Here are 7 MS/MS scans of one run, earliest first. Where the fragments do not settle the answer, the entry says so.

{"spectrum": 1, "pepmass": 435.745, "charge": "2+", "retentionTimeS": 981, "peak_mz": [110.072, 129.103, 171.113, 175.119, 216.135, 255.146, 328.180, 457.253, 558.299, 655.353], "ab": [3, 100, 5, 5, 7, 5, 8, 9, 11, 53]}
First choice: SKPTGQPR
Match confidence: 0.99
Close rivals: none
Modifications: none
Calculated mass: 869.4719 Da
Residues the ladder does not order: S1-K2, G5-P7
Fragment assignments: 175.119 [y1] | 457.253 [y4] | 558.299 [y5] | 655.353 [y6] | 328.180 [y6^2] | 216.135 [b2] | 255.146 [y2-NH3]

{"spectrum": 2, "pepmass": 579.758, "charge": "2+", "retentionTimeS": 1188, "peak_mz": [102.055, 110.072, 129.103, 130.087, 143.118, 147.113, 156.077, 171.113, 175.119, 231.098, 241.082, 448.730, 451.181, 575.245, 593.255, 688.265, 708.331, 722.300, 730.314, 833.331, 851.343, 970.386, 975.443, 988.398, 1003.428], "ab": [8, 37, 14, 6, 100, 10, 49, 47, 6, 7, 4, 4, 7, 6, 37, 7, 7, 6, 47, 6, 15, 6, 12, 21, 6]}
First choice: AVEEPPQTEH, carrying a sodium ion in place of a proton (+21.982 Da) at an undetermined site
Match confidence: 0.35
Close rivals: none
Fragment assignments: 156.077 [y1] | 708.331 [y6] | 988.398 [y8] | 171.113 [b2] | 451.181 [b4] | 1003.428 [b9] | 970.386 [y8-H2O] | 143.118 [a2] | 975.443 [a9] | 231.098 [TE internal] | 102.055 [E immonium] | 110.072 [H immonium]

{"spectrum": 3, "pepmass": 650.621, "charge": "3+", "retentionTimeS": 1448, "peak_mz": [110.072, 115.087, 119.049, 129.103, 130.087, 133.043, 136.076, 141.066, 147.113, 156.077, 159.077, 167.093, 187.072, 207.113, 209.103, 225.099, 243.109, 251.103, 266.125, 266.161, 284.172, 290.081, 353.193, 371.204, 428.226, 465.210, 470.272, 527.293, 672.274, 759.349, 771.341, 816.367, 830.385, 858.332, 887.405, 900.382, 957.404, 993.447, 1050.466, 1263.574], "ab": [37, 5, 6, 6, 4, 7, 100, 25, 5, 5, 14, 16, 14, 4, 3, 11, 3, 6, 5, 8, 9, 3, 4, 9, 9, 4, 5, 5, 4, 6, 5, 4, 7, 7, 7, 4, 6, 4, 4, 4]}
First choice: ADYEAH[+57.0215]NVYAC[+57.0215]EVSHK
Match confidence: 0.35
Close rivals: ADYEAHNVYAC[+57.0215]E[+57.0215]VSHK - 0.20; ADYE[+57.0215]AHNVYAC[+57.0215]EVSHK - 0.10
Too few site-determining ions to place the modification firmly.
Fragment assignments under the best match: 147.113 [y1] | 284.172 [y2] | 371.204 [y3] | 470.272 [y4] | 759.349 [y6] | 830.385 [y7] | 993.447 [y8] | 187.072 [b2] | 858.332 [b7] | 957.404 [b8] | 129.103 [y1-H2O] | 130.087 [y1-NH3] | 266.161 [y2-H2O] | 353.193 [y3-H2O] | 159.077 [a2] | 225.099 [SH internal] | 266.125 [AH[+57.0215] internal] | 290.081 [C[+57.0215]E internal] | 110.072 [H immonium] | 133.043 [C(cam) immonium] | 136.076 [Y immonium]

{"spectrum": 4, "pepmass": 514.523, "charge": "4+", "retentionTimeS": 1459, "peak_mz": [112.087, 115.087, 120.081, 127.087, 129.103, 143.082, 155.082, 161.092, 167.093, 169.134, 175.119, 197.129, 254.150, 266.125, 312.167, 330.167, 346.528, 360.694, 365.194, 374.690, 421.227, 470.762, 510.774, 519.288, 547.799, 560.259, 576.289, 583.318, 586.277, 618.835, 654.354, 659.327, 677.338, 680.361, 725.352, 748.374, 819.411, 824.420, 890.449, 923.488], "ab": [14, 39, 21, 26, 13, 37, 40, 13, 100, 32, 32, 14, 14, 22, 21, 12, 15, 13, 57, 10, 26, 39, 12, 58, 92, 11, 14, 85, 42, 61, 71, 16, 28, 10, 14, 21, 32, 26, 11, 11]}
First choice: [+57.0215]-VAHPNTAAAAGPVVRPC[+57.0215]PGR
Match confidence: 0.55
Close rivals: VAH[+57.0215]PNTAAAAGPVVRPC[+57.0215]PGR - 0.15
Too few site-determining ions to place the modification firmly.
Fragment assignments under the best match: 175.119 [y1] | 586.277 [y5] | 421.227 [y7^2] | 470.762 [y8^2] | 519.288 [y9^2] | 346.528 [y9^3] | 547.799 [y10^2] | 583.318 [y11^2] | 618.835 [y12^2] | 654.354 [y13^2] | 365.194 [b3] | 576.289 [b5] | 677.338 [b6] | 748.374 [b7] | 374.690 [b7^2] | 819.411 [b8] | 890.449 [b9] | 312.167 [y3-NH3] | 725.352 [y6-NH3] | 824.420 [y7-NH3] | 923.488 [y8-NH3] | 510.774 [y9-NH3^2] | 659.327 [b6-H2O] | 330.167 [b6-H2O^2] | 129.103 [a1] | 115.087 [AA-CO internal] | 127.087 [GP-CO internal] | 143.082 [AA internal] | 155.082 [GP internal] | 169.134 [PV-CO internal] | 197.129 [PV internal] | 254.150 [GPV internal] | 112.087 [R-NH3 immonium]

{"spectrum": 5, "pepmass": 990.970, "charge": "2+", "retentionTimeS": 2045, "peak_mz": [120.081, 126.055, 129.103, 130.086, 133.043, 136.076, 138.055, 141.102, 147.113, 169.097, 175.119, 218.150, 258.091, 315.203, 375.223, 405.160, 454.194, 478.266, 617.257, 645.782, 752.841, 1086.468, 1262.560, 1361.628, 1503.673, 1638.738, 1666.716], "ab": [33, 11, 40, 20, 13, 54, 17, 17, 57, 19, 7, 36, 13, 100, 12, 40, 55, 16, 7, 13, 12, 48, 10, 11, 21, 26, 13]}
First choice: C[+57.0215]PFPSRPEN[+0.9840]GFVNYPAK
Match confidence: 0.95
Close rivals: none
Modifications: carbamidomethylation on C1 and deamidation on N9
Calculated mass: 1979.9200 Da
Residues the ladder does not order: C1-P2, P4-N9, G10-F11, V12-N13
Fragment assignments: 147.113 [y1] | 218.150 [y2] | 315.203 [y3] | 478.266 [y4] | 258.091 [b2] | 405.160 [b3] | 1086.468 [b9] | 645.782 [b11^2] | 1503.673 [b13] | 129.103 [y1-H2O] | 130.086 [y1-NH3] | 133.043 [a1] | 141.102 [PA-CO internal] | 169.097 [PA internal] | 120.081 [F immonium] | 136.076 [Y immonium]

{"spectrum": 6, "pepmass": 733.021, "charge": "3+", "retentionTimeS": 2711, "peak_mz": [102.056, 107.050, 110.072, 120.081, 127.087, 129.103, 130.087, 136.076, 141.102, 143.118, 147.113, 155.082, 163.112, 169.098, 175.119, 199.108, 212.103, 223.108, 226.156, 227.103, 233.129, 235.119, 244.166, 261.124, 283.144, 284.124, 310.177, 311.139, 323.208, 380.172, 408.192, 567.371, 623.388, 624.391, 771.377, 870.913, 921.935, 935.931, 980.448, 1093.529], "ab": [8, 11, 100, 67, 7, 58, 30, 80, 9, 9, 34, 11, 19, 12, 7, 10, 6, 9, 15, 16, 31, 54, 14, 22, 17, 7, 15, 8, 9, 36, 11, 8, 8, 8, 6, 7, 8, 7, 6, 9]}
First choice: HPYFYGPELLFH[+57.0215]AEEYK
Match confidence: 0.25
Close rivals: HPYFYGPELLFHAE[+57.0215]EYK - 0.05; HPYFYGPELLFHAEE[+57.0215]YK - 0.05
Too few site-determining ions to place the modification firmly.
Fragment assignments under the best match: 147.113 [y1] | 310.177 [y2] | 980.448 [y7] | 1093.529 [y8] | 235.119 [b2] | 129.103 [y1-H2O] | 130.087 [y1-NH3] | 408.192 [y6-H2O^2] | 380.172 [b3-H2O] | 870.913 [b14-H2O^2] | 127.087 [GP-CO internal] | 155.082 [GP internal] | 199.108 [PE-CO internal] | 227.103 [PE internal] | 233.129 [PY-CO internal] | 261.124 [PY internal] | 283.144 [YF-CO internal] | 284.124 [GPE internal] | 311.139 [YF internal] | 102.056 [E immonium] | 110.072 [H immonium] | 120.081 [F immonium] | 136.076 [Y immonium]

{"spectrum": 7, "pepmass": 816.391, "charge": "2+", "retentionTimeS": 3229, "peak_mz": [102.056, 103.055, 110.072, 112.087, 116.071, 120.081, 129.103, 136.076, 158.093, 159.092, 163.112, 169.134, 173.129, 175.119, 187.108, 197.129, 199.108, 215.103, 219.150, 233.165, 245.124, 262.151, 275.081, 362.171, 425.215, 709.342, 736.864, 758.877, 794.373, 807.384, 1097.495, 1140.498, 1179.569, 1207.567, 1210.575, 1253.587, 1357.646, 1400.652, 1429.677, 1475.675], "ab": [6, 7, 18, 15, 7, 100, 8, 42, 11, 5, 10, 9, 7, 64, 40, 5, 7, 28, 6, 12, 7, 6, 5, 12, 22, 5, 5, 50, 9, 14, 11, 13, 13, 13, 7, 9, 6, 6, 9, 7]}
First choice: DVFLGTFLYEYSR, carrying a sodium ion in place of a proton (+21.982 Da) at an undetermined site
Match confidence: 0.90
Close rivals: none
Fragment assignments: 175.119 [y1] | 262.151 [y2] | 425.215 [y3] | 709.342 [y11^2] | 758.877 [y12^2] | 215.103 [b2] | 362.171 [b3] | 1207.567 [b10] | 158.093 [y1-NH3] | 245.124 [y2-NH3] | 1140.498 [y9-NH3] | 1253.587 [y10-NH3] | 1400.652 [y11-NH3] | 187.108 [a2] | 1179.569 [a10] | 807.384 [precursor-H2O^2] | 112.087 [R-NH3 immonium] | 120.081 [F immonium] | 136.076 [Y immonium]

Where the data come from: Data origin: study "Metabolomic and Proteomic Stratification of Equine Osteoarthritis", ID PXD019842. Species of origin: Equus caballus. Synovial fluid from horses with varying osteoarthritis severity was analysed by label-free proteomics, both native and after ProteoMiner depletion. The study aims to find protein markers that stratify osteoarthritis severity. The sample: material: synovial fluid; extract: native (no depletion). The peptides come from proteins digested with trypsin. For these measurements the instrument was Q Exactive.